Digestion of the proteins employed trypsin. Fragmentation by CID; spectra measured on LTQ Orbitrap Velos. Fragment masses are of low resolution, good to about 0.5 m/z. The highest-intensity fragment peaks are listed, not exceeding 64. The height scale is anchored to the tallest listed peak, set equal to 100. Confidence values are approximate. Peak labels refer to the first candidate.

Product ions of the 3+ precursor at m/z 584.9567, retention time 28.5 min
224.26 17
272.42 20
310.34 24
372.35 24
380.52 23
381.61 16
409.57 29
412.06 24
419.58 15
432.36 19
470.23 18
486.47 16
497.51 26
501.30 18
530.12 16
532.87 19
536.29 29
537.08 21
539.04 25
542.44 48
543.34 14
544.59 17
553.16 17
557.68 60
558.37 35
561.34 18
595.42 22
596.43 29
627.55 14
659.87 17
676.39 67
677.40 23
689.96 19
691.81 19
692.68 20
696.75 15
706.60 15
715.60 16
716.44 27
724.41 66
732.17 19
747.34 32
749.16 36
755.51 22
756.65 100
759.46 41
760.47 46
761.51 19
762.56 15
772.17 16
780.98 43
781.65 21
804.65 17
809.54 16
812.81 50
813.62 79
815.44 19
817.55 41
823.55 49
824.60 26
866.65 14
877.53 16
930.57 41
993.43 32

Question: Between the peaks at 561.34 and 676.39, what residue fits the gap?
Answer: A difference of 115.05 is observed; it matches aspartate (D), residue mass 115.03.

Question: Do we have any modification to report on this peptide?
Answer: Affirmative: oxidation on M6 and oxidation on M9.

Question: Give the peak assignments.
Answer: 432.36: y3, 561.34: y4, 676.39: y5, 823.55: y6, 993.43: y8, 497.51: y8^2+, 627.55: y10^2+, 691.81: y11^2+, 756.65: y12^2+, 812.81: y13^2+, 542.44: y13^3+, 760.47: b6, 817.55: b7, 409.57: b7^2+, 930.57: b8, 224.26: b2-H2O, 595.42: b5-H2O, 596.43: b5-NH3, 716.44: b12-H2O^2+, 780.98: b13-H2O^2+, 677.40: y5 M+1, 761.51: b6 M+1, 824.60: y6 M+1

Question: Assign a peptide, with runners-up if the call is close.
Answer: KLEELM[Oxidation]GIM[Oxidation]DEKER (secure)

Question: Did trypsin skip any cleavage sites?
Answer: The number of missed sites is 2: after K1 and K12.

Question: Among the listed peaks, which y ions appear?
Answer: y3, y4, y5, y6, y8, y10, y11, y12 and y13.

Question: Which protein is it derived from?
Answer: IZUMO family member 3 (IZUMO3, F1SP77), residues 285 to 298.